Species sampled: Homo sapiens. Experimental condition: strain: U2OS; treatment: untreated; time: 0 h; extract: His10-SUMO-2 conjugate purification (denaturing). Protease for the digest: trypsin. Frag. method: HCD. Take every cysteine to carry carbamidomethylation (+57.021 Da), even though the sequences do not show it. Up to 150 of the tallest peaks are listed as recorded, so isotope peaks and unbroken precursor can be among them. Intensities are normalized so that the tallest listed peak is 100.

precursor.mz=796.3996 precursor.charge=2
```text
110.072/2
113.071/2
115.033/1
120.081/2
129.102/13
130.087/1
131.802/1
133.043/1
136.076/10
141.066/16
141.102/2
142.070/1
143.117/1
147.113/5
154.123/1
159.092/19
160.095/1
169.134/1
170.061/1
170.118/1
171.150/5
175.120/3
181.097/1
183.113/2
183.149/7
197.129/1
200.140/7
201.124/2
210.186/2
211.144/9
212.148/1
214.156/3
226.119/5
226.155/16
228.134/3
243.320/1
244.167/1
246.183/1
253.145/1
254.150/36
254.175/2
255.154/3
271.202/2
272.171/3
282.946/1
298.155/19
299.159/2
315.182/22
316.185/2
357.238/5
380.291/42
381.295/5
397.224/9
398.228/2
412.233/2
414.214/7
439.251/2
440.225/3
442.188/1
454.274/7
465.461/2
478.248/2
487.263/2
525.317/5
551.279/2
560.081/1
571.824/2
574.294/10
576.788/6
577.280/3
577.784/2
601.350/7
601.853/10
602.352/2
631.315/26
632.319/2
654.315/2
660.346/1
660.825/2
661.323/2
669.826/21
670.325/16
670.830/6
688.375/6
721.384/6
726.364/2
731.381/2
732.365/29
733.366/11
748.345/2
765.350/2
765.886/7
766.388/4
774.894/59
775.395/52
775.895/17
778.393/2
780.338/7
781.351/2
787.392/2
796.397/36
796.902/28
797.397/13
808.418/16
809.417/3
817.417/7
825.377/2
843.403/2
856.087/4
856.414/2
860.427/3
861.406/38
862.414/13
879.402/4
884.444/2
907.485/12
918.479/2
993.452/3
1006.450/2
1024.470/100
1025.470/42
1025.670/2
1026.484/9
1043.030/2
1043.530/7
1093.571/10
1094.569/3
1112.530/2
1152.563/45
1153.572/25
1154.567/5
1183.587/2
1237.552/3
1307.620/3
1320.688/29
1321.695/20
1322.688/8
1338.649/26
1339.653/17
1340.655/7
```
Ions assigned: 175.120 y(1)+ +R | 574.294 y(6)+ | 631.315 y(7)+ +G | 732.365 y(8)+ +T | 861.406 y(9)+ +E | 1024.470 y(10)+ +Y | 1152.563 y(11)+ +K | 576.788 y(11)++ | 1338.649 y(12)+ +W | 669.826 y(12)++ | 726.364 y(13)++ +I | 141.066 b(1)+ +[+43.0058]-P | 254.150 b(2)+ +I | 440.225 b(3)+ +W | 731.381 b(5)+ +KY | 860.427 b(6)+ +E | 1006.450 y(10)-H2O+ | 660.825 y(12)-H2O++ | 843.403 b(6)-NH3+ | 113.071 a(1)+ | 226.155 a(2)+ | 412.233 a(3)+ | 787.392 prec-H2O++ | 796.397 prec++ | 315.182 internal WK | 478.248 internal WKY | 136.076 immonium Y | 159.092 immonium W | 142.070 b(1)+ isotope | 160.095 immonium W isotope | 255.154 b(2)+ isotope | 316.185 internal WK isotope | 632.319 y(7)+ isotope | 661.323 y(12)-H2O++ isotope | 670.325 y(12)++ isotope | 670.830 y(12)++ 2nd isotope | 733.366 y(8)+ isotope | 796.902 prec++ isotope | 797.397 prec++ 2nd isotope | 862.414 y(9)+ isotope | 1025.470 y(10)+ isotope | 1153.572 y(11)+ isotope | 1154.567 y(11)+ 2nd isotope | 1339.653 y(12)+ isotope | 1340.655 y(12)+ 2nd isotope
Candidates:
1. [+43.0058]-PIWKYETGPGGTSR - 99%
PTMs: carbamylation on the N-terminus
Chemical formula: C71H106N20O22
Monoisotopic mass: 1590.7791 Da
Error: +3.5 ppm
Intensity explained: 55%
Backbone bonds with an ion: 9 of 13
Protein match: FMR1-interacting protein NUFIP2 (NUFIP2, Q7Z417)
Protein's organism: Homo sapiens
Measured neutral mass: 1590.785 Da
Order not fixed by the main ion series: P9-S13